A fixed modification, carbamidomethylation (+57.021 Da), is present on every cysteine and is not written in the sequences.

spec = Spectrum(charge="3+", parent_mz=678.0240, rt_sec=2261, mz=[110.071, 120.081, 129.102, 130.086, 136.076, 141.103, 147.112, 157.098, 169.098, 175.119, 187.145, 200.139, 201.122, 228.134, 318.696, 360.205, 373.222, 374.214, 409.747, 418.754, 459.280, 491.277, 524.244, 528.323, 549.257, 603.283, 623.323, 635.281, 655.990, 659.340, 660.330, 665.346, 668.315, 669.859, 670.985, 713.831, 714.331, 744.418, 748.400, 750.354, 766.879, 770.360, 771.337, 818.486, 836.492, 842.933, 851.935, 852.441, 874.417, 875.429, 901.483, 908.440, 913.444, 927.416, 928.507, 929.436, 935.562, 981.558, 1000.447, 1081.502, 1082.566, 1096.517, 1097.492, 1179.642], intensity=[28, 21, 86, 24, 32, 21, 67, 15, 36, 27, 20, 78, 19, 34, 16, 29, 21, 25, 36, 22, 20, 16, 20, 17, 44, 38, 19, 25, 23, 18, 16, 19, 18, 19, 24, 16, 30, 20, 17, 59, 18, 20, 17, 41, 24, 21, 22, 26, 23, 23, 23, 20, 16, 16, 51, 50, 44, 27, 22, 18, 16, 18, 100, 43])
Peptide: none found
Measured neutral mass: 2031.050 Da

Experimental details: The study's record names Homo sapiens and Mus musculus. Experimental condition: strain: C57BL/6; material: cerebellum; genotype: wild type; extract: whole tissue lysate (8 M urea); method: Orbitrap Exploris 480. The digestion used trypsin. The fragments were produced by HCD.